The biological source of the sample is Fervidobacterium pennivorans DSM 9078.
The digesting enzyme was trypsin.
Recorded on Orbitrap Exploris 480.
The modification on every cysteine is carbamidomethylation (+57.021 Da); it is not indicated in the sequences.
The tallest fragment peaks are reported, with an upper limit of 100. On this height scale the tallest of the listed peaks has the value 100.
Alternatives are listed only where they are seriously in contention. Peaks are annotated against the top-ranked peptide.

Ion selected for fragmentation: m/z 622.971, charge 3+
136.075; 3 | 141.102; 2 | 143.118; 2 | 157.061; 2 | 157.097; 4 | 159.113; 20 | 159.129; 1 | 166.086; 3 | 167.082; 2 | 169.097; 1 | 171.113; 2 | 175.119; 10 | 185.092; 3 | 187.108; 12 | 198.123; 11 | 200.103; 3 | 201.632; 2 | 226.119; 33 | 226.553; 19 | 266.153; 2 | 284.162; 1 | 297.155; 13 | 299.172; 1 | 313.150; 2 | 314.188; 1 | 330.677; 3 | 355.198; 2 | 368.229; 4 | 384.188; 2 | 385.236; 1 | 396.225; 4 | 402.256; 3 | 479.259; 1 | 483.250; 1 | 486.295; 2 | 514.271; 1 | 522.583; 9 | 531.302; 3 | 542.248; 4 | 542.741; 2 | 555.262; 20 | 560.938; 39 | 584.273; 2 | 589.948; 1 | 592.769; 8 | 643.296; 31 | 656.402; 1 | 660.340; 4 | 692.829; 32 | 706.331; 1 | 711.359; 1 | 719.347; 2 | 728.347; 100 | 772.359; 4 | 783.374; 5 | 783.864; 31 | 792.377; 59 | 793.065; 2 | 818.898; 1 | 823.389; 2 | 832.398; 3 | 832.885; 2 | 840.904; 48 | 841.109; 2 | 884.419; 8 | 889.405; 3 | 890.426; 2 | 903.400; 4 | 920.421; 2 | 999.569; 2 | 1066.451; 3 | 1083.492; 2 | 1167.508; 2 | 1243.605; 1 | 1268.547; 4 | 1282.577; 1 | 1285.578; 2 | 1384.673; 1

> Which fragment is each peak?
136.075 imm. Y, 143.118 int(AV-CO), 157.097 int(SP-CO), 159.113 a2, 167.082 int(SP-H2O), 169.097 b2-H2O, 171.113 int(AV), 175.119 y1, 185.092 int(SP), 187.108 b2, 198.123 int(PQ-CO), 200.103 int(QA), 201.632 y3++, 226.119 int(PQ), 266.153 y4++, 284.162 b3, 297.155 int(PQA), 299.172 int(QAV), 313.150 int(SPQ), 314.188 y2-NH3, 330.677 y5++, 384.188 int(SPQA), 385.236 y3-NH3, 396.225 int(PQAV), 402.256 y3, 483.250 b5, 514.271 y4-NH3, 531.302 y4, 542.248 y8++, 560.938 y14+++, 589.948 y15+++, 592.769 y9++, 643.296 y10++, 660.340 y5, 692.829 y11++, 719.347 y12-H2O++, 728.347 y12++, 772.359 y6-NH3, 783.374 y13-H2O++, 783.864 y13-NH3++, 792.377 y13++, 832.398 y14-NH3++, 840.904 y14++, 884.419 y15++, 903.400 y7-NH3, 920.421 y7, 1066.451 y8-NH3, 1083.492 y8, 1167.508 y9-NH3, 1268.547 y10-NH3, 1285.578 y10

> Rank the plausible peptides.
VSPQAVTTYMEEEARR
Estimated probability: 0.99